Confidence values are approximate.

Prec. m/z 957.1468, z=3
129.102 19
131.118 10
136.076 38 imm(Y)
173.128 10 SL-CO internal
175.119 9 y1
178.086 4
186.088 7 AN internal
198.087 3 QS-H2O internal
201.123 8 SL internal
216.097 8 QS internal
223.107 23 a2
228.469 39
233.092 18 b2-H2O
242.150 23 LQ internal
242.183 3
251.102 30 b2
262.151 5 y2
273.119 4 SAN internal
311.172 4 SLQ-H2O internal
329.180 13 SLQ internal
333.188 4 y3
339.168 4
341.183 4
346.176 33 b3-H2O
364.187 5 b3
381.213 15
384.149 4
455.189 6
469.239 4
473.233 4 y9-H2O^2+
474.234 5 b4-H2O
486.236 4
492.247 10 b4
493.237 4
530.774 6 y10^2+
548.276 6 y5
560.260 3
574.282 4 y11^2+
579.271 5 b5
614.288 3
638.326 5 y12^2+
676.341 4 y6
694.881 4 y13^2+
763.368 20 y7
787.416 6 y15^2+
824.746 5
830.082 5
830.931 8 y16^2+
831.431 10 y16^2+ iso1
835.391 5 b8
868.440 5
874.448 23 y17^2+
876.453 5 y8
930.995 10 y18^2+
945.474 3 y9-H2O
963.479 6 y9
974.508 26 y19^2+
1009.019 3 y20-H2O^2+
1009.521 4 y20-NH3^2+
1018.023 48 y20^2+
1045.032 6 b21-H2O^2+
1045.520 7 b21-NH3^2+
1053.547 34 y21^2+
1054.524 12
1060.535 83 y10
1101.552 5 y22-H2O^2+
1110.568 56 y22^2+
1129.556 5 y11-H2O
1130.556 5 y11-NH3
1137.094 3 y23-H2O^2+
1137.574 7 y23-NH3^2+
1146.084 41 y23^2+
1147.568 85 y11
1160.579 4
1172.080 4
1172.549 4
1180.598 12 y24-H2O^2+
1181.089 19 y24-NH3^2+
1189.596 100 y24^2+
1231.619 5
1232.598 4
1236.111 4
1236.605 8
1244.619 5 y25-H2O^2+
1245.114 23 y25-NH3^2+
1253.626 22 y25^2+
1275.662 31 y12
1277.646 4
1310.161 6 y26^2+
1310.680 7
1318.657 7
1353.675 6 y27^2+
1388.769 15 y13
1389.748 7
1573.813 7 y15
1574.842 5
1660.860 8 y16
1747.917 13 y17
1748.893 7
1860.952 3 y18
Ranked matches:
1) YSLQSANASSLSSGQLKSPSLSQSQASR | 99%
Modifications: none | Calculated monoisotopic mass: 2868.4213 Da | Precursor mass error: -1.0 ppm | Explained intensity: 83% | Bonds covered: 25 of 27 | From protein: Activity-dependent neuroprotector homeobox protein (ADNP, Q9H2P0) | Taxon: Homo sapiens | Order not fixed by the main ion series: G14-Q15, S24-Q25

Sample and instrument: The sample under study is from Homo sapiens. Digested with trypsin. Precursors were fragmented using HCD; instrument: Orbitrap Exploris 480.